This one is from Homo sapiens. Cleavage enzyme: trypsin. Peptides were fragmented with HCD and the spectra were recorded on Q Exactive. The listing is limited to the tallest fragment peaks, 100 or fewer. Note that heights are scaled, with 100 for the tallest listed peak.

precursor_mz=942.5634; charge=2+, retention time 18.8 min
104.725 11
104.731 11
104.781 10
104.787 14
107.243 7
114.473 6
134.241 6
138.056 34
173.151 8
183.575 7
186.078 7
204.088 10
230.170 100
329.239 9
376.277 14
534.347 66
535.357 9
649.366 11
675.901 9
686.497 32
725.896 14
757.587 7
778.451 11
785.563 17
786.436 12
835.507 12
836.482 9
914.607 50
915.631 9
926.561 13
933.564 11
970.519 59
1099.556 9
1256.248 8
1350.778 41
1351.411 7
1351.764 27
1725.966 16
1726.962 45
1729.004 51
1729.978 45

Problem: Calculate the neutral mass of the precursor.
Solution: Evaluating 2 × (m/z − 1.00728) gives 1883.112 Da.

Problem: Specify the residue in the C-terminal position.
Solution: It is lysine (K).

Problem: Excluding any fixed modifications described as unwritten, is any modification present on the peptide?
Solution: Yes, list a TMT 6/10/11-plex tag on the N-terminus, a TMT 6/10/11-plex tag on K2 and a TMT 6/10/11-plex tag on K11.

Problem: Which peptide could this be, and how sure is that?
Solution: [+229.1629]-VK[+229.1629]VEPSHDASK[+229.1629] (prob. 99%)

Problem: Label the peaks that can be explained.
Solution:
230.170: tag ion
329.239: b1
376.277: y1
534.347: y3
649.366: y4
675.901: b8++
686.497: b2
778.451: y10++
785.563: b3
786.436: y5
914.607: b4
933.564: prec-H2O++
970.519: y7
1099.556: y8
1350.778: b8

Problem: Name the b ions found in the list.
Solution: b1, b2, b3, b4 and b8.